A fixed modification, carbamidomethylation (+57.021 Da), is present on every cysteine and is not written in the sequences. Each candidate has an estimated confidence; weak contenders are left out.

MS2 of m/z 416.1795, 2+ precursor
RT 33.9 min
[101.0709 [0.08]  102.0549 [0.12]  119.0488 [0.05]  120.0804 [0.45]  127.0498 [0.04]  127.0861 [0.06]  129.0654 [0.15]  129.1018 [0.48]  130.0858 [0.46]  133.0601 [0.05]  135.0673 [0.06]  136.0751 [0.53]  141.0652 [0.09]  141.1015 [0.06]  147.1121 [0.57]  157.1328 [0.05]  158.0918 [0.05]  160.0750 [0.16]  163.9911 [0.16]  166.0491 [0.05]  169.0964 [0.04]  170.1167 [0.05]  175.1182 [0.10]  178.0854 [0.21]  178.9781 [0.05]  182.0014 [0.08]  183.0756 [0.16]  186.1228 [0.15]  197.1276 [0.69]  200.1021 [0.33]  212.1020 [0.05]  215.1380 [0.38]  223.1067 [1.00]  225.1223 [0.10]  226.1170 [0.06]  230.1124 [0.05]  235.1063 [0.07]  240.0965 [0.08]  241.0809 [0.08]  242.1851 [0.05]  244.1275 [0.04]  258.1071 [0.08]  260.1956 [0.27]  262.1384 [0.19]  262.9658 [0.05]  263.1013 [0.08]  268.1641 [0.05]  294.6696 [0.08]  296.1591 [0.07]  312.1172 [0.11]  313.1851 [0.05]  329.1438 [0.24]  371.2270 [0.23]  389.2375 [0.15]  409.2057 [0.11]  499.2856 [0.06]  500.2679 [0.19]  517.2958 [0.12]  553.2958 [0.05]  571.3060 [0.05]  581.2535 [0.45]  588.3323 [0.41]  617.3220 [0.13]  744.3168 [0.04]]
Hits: {"SYGDFDK": "near certain"}
PTMs: none; Chemical formula: C37H50N8O14; Calculated monoisotopic mass: 830.3446 Da; Precursor mass error: -0.2 ppm; Cleavages seen: 5 of 6; Neutral mass: 830.344 Da; Order not fixed by the main ion series: G3-D4
Annotated peaks: y1+ = 147.11; y2+ = 262.14; y3+ = 409.21; y5+ = 581.25; y6+ = 744.32; y1-H2O+ = 129.10; y1-NH3+ = 130.09; y2-H2O+ = 244.13; a2+ = 223.11; imm F = 120.08; imm Y = 136.08

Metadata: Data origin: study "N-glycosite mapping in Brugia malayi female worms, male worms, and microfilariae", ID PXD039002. The sample under study is from Brugia malayi. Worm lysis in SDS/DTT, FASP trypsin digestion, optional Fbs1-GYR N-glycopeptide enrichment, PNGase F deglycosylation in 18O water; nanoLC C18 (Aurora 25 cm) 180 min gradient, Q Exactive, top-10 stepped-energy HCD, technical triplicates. Experimental condition: material: microfilariae; time: microfilariae; treatment: PNGase F deglycosylation in 18O water; extract: total tryptic peptides (no enrichment). Proteolytic enzyme: trypsin. For these measurements the instrument was Q Exactive and fragmentation was done by HCD.